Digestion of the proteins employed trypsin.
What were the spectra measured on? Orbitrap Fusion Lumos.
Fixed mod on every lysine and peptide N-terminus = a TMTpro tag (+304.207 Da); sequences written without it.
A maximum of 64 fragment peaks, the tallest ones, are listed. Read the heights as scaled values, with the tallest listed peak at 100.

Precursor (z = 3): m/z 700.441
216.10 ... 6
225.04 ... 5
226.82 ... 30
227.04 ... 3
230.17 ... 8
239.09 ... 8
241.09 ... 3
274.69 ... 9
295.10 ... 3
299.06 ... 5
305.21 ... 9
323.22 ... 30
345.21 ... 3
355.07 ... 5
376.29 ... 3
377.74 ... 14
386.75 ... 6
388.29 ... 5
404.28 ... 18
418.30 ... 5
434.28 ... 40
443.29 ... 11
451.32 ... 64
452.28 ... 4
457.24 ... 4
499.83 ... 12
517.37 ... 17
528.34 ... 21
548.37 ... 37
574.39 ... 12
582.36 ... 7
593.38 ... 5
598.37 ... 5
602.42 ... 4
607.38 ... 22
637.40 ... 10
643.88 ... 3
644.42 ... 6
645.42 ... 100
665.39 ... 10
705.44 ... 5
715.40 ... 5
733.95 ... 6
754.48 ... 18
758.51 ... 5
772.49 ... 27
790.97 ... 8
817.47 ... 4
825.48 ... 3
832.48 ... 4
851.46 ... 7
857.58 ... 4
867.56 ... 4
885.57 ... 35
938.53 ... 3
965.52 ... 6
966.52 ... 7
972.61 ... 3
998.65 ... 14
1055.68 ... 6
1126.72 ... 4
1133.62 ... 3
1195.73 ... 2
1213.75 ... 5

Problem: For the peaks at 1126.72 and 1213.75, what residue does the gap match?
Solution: The gap equals 87.03 and corresponds to serine (S), which has a residue mass of 87.03.

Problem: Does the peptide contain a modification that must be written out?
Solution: No, none.

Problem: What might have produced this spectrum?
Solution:
1) VIGPTLIGASQLPPK [0.99]

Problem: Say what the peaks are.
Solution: y1 = 451.32, y2 = 548.37, y2(2+) = 274.69, y3 = 645.42, y3(2+) = 323.22, y4 = 758.51, b1 = 404.28, b2 = 517.37, b3 = 574.39, b5 = 772.49, b6 = 885.57, b7 = 998.65, b8 = 1055.68, b9 = 1126.72, b10 = 1213.75, b5-18 = 754.48, b6-18 = 867.56, b10-18 = 1195.73, a1 = 376.29, a6 = 857.58, SQ internal = 216.10, cleaved tag = 305.21

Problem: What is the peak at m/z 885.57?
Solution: The m/z 885.57 peak is b6, meaning the first 6 residues (VIGPTL), charge 1+.

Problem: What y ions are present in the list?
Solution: y1, y2, y3 and y4.

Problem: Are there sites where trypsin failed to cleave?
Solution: None.

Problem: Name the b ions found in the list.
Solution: b1, b2, b3, b5, b6, b7, b8, b9 and b10.